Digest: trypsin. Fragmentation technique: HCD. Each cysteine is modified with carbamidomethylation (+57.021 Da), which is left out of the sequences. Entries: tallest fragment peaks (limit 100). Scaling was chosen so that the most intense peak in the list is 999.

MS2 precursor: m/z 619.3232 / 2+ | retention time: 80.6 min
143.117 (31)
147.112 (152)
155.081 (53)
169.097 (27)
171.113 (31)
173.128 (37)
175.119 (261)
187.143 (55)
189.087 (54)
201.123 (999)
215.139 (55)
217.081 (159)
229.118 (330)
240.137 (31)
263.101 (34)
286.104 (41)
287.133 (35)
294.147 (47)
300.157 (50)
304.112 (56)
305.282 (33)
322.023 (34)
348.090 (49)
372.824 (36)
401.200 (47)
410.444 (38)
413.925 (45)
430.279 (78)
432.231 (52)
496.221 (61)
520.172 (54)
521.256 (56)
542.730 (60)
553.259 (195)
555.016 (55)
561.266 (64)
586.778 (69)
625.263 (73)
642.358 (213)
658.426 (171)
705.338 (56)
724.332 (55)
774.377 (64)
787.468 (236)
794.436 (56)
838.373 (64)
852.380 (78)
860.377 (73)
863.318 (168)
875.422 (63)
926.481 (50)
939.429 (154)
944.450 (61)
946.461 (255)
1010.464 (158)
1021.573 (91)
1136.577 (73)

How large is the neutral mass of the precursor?
Taking the proton mass 1.00728 off the m/z and then multiplying by 2 gives 1236.632 Da.

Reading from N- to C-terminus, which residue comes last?
The residue is arginine (R).

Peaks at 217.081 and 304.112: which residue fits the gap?
Spacing 87.031 -> serine (S), residue mass 87.032.

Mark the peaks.
175.119  y1
658.426  y5
787.468  y6
1021.573  y8
1136.577  y9
217.081  b2
304.112  b3
286.104  b3-H2O
189.087  a2

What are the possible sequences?
TDSFEEIIKR [almost certain]

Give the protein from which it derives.
Protein-tyrosine phosphatase 2 (Bd1204, Q6MNP0, Bdellovibrio bacteriovorus), residues 228 to 237.

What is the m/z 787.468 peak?
For m/z 787.468, the assignment is y6: the last 6 residues (EEIIKR), charge 1+.

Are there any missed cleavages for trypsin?
Uncut after K9; total 1.

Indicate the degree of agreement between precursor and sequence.
The deviation from the calculated m/z of 619.3248 is -2.6 ppm.